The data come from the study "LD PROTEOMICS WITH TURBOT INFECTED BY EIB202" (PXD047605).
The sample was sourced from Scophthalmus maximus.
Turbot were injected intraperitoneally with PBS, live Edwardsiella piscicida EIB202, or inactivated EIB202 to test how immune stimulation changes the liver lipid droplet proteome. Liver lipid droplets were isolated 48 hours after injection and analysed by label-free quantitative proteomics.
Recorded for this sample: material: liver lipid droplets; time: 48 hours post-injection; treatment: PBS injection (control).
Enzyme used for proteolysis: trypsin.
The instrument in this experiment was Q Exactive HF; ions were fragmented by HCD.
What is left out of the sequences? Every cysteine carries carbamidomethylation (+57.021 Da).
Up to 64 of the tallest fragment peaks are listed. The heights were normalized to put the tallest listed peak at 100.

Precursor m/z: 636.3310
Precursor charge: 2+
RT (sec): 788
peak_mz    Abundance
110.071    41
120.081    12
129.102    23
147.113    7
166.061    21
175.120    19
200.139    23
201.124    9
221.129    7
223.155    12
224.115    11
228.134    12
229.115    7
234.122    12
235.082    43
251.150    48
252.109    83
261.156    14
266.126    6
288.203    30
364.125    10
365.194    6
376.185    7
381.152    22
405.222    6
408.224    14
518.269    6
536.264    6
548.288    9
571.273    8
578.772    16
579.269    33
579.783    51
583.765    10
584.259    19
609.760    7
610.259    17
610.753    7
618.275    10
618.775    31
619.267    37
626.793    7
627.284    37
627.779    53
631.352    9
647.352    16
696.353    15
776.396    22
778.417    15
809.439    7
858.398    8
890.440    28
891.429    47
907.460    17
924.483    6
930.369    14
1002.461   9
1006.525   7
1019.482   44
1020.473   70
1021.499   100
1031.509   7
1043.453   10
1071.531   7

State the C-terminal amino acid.
R (arginine).

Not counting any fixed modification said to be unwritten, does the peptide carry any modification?
No.

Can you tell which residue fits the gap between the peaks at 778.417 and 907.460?
The match is glutamate (E): gap 129.043, residue mass 129.043.

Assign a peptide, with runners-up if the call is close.
LHNEFLQTNR, 99%

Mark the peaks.
1021.499 [y(8)], 579.783 [y(9)(2+)], 251.150 [b(2)], 110.071 [Imm-H], 890.440 [y(7)-NH3], 175.120 [y(1)], 907.460 [y(7)], 778.417 [y(6)], 120.081 [Imm-F], 223.155 [a(2)], 631.352 [y(5)], 571.273 [y(9)-NH3(2+)], 518.269 [y(4)], 365.194 [b(3)]
Probable co-eluting peptide: NHENEVMELR (2+, m/z 635.79): 252.109 [b(2)], 288.203 [y(2)], 381.152 [b(3)], 548.288 [y(4)], 647.352 [y(5)], 776.396 [y(6)], 1019.482 [y(8)]